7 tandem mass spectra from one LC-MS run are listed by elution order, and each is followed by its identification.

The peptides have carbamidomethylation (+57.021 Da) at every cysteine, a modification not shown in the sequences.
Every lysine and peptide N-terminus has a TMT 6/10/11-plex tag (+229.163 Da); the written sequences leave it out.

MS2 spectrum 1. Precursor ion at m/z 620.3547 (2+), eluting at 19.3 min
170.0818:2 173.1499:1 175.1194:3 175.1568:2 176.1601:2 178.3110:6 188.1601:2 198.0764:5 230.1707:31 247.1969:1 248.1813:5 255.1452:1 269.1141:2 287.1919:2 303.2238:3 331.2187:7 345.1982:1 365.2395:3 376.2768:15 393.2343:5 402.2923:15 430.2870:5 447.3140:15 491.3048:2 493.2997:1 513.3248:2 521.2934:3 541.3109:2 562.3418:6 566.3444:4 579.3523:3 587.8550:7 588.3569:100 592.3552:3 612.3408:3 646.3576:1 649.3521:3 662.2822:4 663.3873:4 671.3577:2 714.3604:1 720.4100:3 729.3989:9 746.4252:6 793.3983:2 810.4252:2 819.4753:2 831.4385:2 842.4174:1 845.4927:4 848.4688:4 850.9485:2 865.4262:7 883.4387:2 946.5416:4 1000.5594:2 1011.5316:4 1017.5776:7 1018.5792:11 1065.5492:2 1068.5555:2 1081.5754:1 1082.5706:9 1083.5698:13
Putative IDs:
1. TVM[Oxidation]TDAK [secure]
Mass error: +0.2 ppm
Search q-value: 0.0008
Precursor neutral mass: 1238.695 Da
Fragment matches:
170.0818 2 none
173.1499 1 none
175.1194 3 none
175.1568 2 none
176.1601 2 none
178.3110 6 none
188.1601 2 none
198.0764 5 none
230.1707 31 cleaved tag
247.1969 1 none
248.1813 5 none
255.1452 1 none
269.1141 2 none
287.1919 2 none
303.2238 3 a1
331.2187 7 b1
345.1982 1 none
365.2395 3 none
376.2768 15 y1
393.2343 5 none
402.2923 15 a2
430.2870 5 b2
447.3140 15 y2
491.3048 2 none
493.2997 1 none
513.3248 2 b3-CH4SO
521.2934 3 none
541.3109 2 none
562.3418 6 y3
566.3444 4 none
579.3523 3 none
587.8550 7 none
588.3569 100 p-CH4SO++
592.3552 3 none
612.3408 3 none
646.3576 1 y4-NH3
649.3521 3 none
662.2822 4 none
663.3873 4 y4
671.3577 2 none
714.3604 1 none
720.4100 3 none
729.3989 9 b5-CH4SO
746.4252 6 y5-CH4SO
793.3983 2 b5
810.4252 2 y5
819.4753 2 none
831.4385 2 none
842.4174 1 none
845.4927 4 y6-CH4SO
848.4688 4 none
850.9485 2 none
865.4262 7 none
883.4387 2 none
946.5416 4 none
1000.5594 2 none
1011.5316 4 none
1017.5776 7 none
1018.5792 11 none
1065.5492 2 none
1068.5555 2 none
1081.5754 1 none
1082.5706 9 none
1083.5698 13 none

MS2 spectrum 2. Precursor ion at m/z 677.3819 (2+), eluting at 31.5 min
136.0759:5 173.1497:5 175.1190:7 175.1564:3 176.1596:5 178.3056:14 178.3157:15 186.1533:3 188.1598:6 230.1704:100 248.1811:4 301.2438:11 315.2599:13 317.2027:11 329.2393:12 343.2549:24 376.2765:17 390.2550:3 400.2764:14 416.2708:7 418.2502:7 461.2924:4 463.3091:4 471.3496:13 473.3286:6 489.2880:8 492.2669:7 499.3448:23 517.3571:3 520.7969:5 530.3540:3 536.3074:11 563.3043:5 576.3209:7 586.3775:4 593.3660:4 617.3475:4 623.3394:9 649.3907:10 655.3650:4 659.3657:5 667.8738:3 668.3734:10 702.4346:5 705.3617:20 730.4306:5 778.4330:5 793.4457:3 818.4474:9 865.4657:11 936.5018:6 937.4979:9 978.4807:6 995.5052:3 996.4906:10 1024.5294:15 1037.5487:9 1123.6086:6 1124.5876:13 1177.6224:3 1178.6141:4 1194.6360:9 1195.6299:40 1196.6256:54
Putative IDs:
1. STASELCK [probable]
Mass error: +8.6 ppm
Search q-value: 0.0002
Precursor neutral mass: 1352.749 Da
Fragment matches:
136.0759 5 none
173.1497 5 none
175.1190 7 none
175.1564 3 none
176.1596 5 none
178.3056 14 none
178.3157 15 none
186.1533 3 none
188.1598 6 none
230.1704 100 cleaved tag
248.1811 4 none
301.2438 11 none
315.2599 13 none
317.2027 11 b1
329.2393 12 none
343.2549 24 none
376.2765 17 y1
390.2550 3 a2
400.2764 14 none
416.2708 7 none
418.2502 7 b2
461.2924 4 a3
463.3091 4 none
471.3496 13 none
473.3286 6 none
489.2880 8 b3
492.2669 7 none
499.3448 23 none
517.3571 3 none
520.7969 5 none
530.3540 3 none
536.3074 11 y2
563.3043 5 none
576.3209 7 b4
586.3775 4 none
593.3660 4 none
617.3475 4 none
623.3394 9 none
649.3907 10 y3
655.3650 4 none
659.3657 5 none
667.8738 3 none
668.3734 10 p-H2O++
702.4346 5 none
705.3617 20 b5
730.4306 5 none
778.4330 5 y4
793.4457 3 none
818.4474 9 b6
865.4657 11 y5
936.5018 6 y6
937.4979 9 none
978.4807 6 b7
995.5052 3 none
996.4906 10 none
1024.5294 15 none
1037.5487 9 y7
1123.6086 6 none
1124.5876 13 none
1177.6224 3 none
1178.6141 4 none
1194.6360 9 none
1195.6299 40 none
1196.6256 54 none
Probably co-isolated: VSGSGICSK, charge 2, m/z 676.89; its peaks: 416.2708 -> b2; 463.3091 -> y2; 617.3475 -> b5; 623.3394 -> y3; 730.4306 -> b6; 793.4457 -> y5; 937.4979 -> y7; 1024.5294 -> y8

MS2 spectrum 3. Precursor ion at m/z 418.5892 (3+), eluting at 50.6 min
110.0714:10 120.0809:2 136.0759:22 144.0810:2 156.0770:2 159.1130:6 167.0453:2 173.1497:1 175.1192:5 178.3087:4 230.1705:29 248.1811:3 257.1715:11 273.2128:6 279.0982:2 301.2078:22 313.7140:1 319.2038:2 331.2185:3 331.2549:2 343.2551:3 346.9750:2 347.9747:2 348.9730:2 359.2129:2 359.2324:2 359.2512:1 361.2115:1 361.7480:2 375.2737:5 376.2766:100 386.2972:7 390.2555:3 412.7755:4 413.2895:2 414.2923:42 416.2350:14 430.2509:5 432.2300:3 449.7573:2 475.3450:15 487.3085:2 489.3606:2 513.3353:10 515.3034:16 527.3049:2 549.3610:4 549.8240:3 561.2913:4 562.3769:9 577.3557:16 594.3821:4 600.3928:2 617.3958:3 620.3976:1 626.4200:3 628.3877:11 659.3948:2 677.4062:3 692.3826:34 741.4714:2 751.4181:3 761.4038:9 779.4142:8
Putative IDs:
1. ALYDSVK [secure]
Mass error: +2.0 ppm
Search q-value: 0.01
Precursor neutral mass: 1252.746 Da
Fragment matches:
110.0714 10 none
120.0809 2 none
136.0759 22 imm(Y)
144.0810 2 none
156.0770 2 none
159.1130 6 none
167.0453 2 none
173.1497 1 none
175.1192 5 none
178.3087 4 none
230.1705 29 cleaved tag
248.1811 3 none
257.1715 11 none
273.2128 6 a1
279.0982 2 int(YD)
301.2078 22 b1
313.7140 1 none
319.2038 2 none
331.2185 3 none
331.2549 2 none
343.2551 3 none
346.9750 2 none
347.9747 2 none
348.9730 2 none
359.2129 2 none
359.2324 2 none
359.2512 1 y1-NH3
361.2115 1 none
361.7480 2 none
375.2737 5 none
376.2766 100 y1
386.2972 7 a2
390.2555 3 none
412.7755 4 none
413.2895 2 none
414.2923 42 b2
416.2350 14 none
430.2509 5 none
432.2300 3 none
449.7573 2 none
475.3450 15 y2
487.3085 2 none
489.3606 2 none
513.3353 10 none
515.3034 16 none
527.3049 2 none
549.3610 4 a3
549.8240 3 none
561.2913 4 none
562.3769 9 y3
577.3557 16 b3
594.3821 4 none
600.3928 2 none
617.3958 3 none
620.3976 1 none
626.4200 3 none
628.3877 11 none
659.3948 2 y4-H2O
677.4062 3 y4
692.3826 34 b4
741.4714 2 none
751.4181 3 a5
761.4038 9 b5-H2O
779.4142 8 b5

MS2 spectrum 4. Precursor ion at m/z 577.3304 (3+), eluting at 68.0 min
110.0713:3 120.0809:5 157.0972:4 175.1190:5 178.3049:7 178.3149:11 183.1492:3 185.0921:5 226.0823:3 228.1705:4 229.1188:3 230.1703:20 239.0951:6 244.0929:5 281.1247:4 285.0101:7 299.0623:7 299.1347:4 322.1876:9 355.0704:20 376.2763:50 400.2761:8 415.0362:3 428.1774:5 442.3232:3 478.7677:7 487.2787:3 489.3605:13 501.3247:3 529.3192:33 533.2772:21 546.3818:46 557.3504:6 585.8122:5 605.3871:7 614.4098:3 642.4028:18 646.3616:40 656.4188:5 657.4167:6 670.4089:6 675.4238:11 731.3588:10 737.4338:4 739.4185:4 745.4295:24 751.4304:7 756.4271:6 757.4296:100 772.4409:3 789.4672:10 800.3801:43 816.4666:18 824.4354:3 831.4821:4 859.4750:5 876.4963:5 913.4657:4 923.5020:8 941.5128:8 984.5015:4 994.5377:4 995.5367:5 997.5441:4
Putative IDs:
1. GLEIDPSNEGLK [secure]
Mass error: +1.7 ppm
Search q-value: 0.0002
Precursor neutral mass: 1728.969 Da
Fragment matches:
110.0713 3 none
120.0809 5 none
157.0972 4 int(PS-CO)
175.1190 5 none
178.3049 7 none
178.3149 11 none
183.1492 3 none
185.0921 5 int(PS)
226.0823 3 int(NE-H2O)
228.1705 4 none
229.1188 3 int(ID)
230.1703 20 cleaved tag
239.0951 6 none
244.0929 5 int(NE)
281.1247 4 int(PSN-H2O)
285.0101 7 none
299.0623 7 none
299.1347 4 int(PSN)
322.1876 9 none
355.0704 20 none
376.2763 50 y1
400.2761 8 b2
415.0362 3 none
428.1774 5 int(PSNE)
442.3232 3 none
478.7677 7 y7-NH3++
487.2787 3 y7++
489.3605 13 y2
501.3247 3 a3
529.3192 33 b3
533.2772 21 none
546.3818 46 y3
557.3504 6 none
585.8122 5 none
605.3871 7 none
614.4098 3 a4
642.4028 18 b4
646.3616 40 none
656.4188 5 none
657.4167 6 y4-H2O
670.4089 6 none
675.4238 11 y4
731.3588 10 none
737.4338 4 none
739.4185 4 b5-H2O
745.4295 24 none
751.4304 7 none
756.4271 6 none
757.4296 100 b5
772.4409 3 y5-NH3
789.4672 10 y5
800.3801 43 none
816.4666 18 none
824.4354 3 none
831.4821 4 none
859.4750 5 y6-NH3
876.4963 5 y6
913.4657 4 none
923.5020 8 b7-H2O
941.5128 8 b7
984.5015 4 none
994.5377 4 none
995.5367 5 none
997.5441 4 none

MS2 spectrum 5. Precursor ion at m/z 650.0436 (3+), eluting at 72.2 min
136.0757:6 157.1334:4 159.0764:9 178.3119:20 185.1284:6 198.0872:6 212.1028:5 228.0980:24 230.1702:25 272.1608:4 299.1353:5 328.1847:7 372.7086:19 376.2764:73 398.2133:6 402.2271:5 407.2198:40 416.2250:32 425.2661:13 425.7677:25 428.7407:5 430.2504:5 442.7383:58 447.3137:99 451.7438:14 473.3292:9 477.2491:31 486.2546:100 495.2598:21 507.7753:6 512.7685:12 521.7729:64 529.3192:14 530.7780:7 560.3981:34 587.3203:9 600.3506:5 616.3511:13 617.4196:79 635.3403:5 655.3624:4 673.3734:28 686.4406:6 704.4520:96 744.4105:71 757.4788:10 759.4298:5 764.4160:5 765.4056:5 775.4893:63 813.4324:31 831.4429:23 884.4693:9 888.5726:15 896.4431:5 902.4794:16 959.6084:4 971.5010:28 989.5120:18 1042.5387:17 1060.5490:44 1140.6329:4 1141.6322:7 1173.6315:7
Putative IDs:
1. AEVSGASASALASGLAK [secure]
Mass error: +2.4 ppm
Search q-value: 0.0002
Precursor neutral mass: 1947.109 Da
Fragment matches:
136.0757 6 none
157.1334 4 int(AL-CO)
159.0764 9 int(AS)
178.3119 20 none
185.1284 6 int(AL)
198.0872 6 none
212.1028 5 none
228.0980 24 none
230.1702 25 cleaved tag
272.1608 4 int(SAL)
299.1353 5 none
328.1847 7 none
372.7086 19 none
376.2764 73 y1
398.2133 6 none
402.2271 5 none
407.2198 40 none
416.2250 32 none
425.2661 13 none
425.7677 25 none
428.7407 5 none
430.2504 5 b2
442.7383 58 none
447.3137 99 y2
451.7438 14 none
473.3292 9 none
477.2491 31 none
486.2546 100 none
495.2598 21 none
507.7753 6 none
512.7685 12 none
521.7729 64 none
529.3192 14 b3
530.7780 7 none
560.3981 34 y3
587.3203 9 none
600.3506 5 none
616.3511 13 b4
617.4196 79 y4
635.3403 5 none
655.3624 4 b5-H2O
673.3734 28 b5
686.4406 6 y5-H2O
704.4520 96 y5
744.4105 71 b6
757.4788 10 y6-H2O
759.4298 5 none
764.4160 5 none
765.4056 5 none
775.4893 63 y6
813.4324 31 b7-H2O
831.4429 23 b7
884.4693 9 b8-H2O
888.5726 15 y7
896.4431 5 none
902.4794 16 b8
959.6084 4 y8
971.5010 28 b9-H2O
989.5120 18 b9
1042.5387 17 b10-H2O
1060.5490 44 b10
1140.6329 4 none
1141.6322 7 none
1173.6315 7 b11

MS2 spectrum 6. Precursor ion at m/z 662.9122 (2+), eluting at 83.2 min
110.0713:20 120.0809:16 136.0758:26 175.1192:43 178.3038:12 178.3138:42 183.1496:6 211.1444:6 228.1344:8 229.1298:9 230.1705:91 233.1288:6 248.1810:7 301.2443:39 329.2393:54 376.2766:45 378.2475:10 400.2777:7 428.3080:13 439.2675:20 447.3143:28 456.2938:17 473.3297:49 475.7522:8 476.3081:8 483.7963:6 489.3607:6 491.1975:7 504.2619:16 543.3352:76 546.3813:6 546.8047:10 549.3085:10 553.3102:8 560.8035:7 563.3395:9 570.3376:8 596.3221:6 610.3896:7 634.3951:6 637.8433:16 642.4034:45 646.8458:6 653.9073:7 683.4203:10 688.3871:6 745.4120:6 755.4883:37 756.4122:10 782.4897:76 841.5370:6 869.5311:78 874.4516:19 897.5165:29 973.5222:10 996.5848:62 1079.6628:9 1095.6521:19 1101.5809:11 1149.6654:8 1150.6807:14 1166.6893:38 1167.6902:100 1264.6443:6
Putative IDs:
1. VVDVLNPLAR [secure]
Mass error: +1.6 ppm
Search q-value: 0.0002
Precursor neutral mass: 1323.810 Da
Fragment matches:
110.0713 20 none
120.0809 16 none
136.0758 26 none
175.1192 43 y1
178.3038 12 none
178.3138 42 none
183.1496 6 int(PL-CO)
211.1444 6 int(PL)
228.1344 8 int(LN)
229.1298 9 y2-NH3
230.1705 91 cleaved tag
233.1288 6 none
248.1810 7 none
301.2443 39 a1
329.2393 54 b1
376.2766 45 none
378.2475 10 none
400.2777 7 none
428.3080 13 b2
439.2675 20 y4-NH3
447.3143 28 none
456.2938 17 y4
473.3297 49 none
475.7522 8 none
476.3081 8 none
483.7963 6 none
489.3607 6 none
491.1975 7 none
504.2619 16 none
543.3352 76 b3
546.3813 6 none
546.8047 10 none
549.3085 10 none
553.3102 8 y5-NH3
560.8035 7 none
563.3395 9 none
570.3376 8 y5
596.3221 6 none
610.3896 7 none
634.3951 6 none
637.8433 16 none
642.4034 45 b4
646.8458 6 none
653.9073 7 p-H2O++
683.4203 10 y6
688.3871 6 none
745.4120 6 none
755.4883 37 b5
756.4122 10 none
782.4897 76 y7
841.5370 6 a6
869.5311 78 b6
874.4516 19 none
897.5165 29 y8
973.5222 10 none
996.5848 62 y9
1079.6628 9 b8
1095.6521 19 none
1101.5809 11 none
1149.6654 8 none
1150.6807 14 none
1166.6893 38 none
1167.6902 100 none
1264.6443 6 none

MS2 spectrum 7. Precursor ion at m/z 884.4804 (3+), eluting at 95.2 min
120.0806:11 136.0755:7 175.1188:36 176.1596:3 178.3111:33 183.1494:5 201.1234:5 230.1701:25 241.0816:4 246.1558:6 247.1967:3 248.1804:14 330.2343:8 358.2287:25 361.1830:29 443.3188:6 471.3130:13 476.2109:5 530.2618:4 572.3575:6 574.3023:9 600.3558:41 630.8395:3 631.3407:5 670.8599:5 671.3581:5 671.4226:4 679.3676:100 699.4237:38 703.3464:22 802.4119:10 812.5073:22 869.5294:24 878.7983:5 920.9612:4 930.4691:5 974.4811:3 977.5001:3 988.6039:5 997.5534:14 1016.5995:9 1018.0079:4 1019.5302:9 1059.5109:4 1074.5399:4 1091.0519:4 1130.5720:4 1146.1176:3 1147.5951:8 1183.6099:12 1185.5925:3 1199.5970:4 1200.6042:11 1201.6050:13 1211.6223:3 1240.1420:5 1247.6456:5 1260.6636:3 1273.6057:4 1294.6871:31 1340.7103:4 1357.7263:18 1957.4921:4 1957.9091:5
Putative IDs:
1. QIEVLGFYDPLQGKEDADR [probable]
Mass error: +7.0 ppm
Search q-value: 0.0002
Precursor neutral mass: 2650.419 Da
Fragment matches:
120.0806 11 imm(F)
136.0755 7 imm(Y)
175.1188 36 y1
176.1596 3 none
178.3111 33 none
183.1494 5 none
201.1234 5 none
230.1701 25 cleaved tag
241.0816 4 none
246.1558 6 none
247.1967 3 none
248.1804 14 none
330.2343 8 a1
358.2287 25 b1
361.1830 29 y3
443.3188 6 a2
471.3130 13 b2
476.2109 5 y4
530.2618 4 none
572.3575 6 a3
574.3023 9 y8++
600.3558 41 b3
630.8395 3 y9++
631.3407 5 none
670.8599 5 y10-NH3++
671.3581 5 y10-NH3++ isotope
671.4226 4 none
679.3676 100 y10++
699.4237 38 b4
703.3464 22 none
802.4119 10 none
812.5073 22 b5
869.5294 24 b6
878.7983 5 p-NH3+++
920.9612 4 none
930.4691 5 none
974.4811 3 none
977.5001 3 none
988.6039 5 a7
997.5534 14 none
1016.5995 9 b7
1018.0079 4 none
1019.5302 9 y7
1059.5109 4 none
1074.5399 4 none
1091.0519 4 y17++
1130.5720 4 y8-NH3
1146.1176 3 b16++
1147.5951 8 y8
1183.6099 12 none
1185.5925 3 none
1199.5970 4 none
1200.6042 11 none
1201.6050 13 none
1211.6223 3 none
1240.1420 5 none
1247.6456 5 none
1260.6636 3 y9
1273.6057 4 none
1294.6871 31 b9
1340.7103 4 y10-NH3
1357.7263 18 y10
1957.4921 4 none
1957.9091 5 none

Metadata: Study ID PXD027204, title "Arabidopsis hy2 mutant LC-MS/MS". This sample is of Arabidopsis thaliana origin. Digestion was done with trypsin. MS2 spectra: HCD, acquired on Orbitrap Fusion Lumos.